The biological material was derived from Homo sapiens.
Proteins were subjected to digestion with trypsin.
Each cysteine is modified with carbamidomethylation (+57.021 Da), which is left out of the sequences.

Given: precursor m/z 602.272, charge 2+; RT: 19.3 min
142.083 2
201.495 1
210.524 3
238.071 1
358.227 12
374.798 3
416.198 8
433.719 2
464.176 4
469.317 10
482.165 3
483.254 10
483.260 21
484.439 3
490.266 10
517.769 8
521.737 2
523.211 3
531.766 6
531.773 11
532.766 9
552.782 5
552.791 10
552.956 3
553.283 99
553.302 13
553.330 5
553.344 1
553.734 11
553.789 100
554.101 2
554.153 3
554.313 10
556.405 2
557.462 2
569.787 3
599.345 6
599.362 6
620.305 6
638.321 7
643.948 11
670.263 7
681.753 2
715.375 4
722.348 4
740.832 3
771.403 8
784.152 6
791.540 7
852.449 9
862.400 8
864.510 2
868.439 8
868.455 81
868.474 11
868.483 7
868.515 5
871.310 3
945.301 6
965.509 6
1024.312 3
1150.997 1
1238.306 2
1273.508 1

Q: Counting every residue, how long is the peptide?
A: 11 amino acid residues.

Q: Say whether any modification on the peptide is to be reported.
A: Yes. Modification entry: phosphorylation on S2.

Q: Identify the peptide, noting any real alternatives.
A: AS[+79.9663]PPGDLQNPK (confidence 99%)

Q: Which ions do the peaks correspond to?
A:
- y9^2, 483.254
- y10-H3PO4^2, 517.769
- precursor-H3PO4^2, 553.283
- b7-H3PO4, 620.305
- y7, 771.403
- b9-H3PO4, 862.400
- y8, 868.455
- y9, 965.509

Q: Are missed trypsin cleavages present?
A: No, none.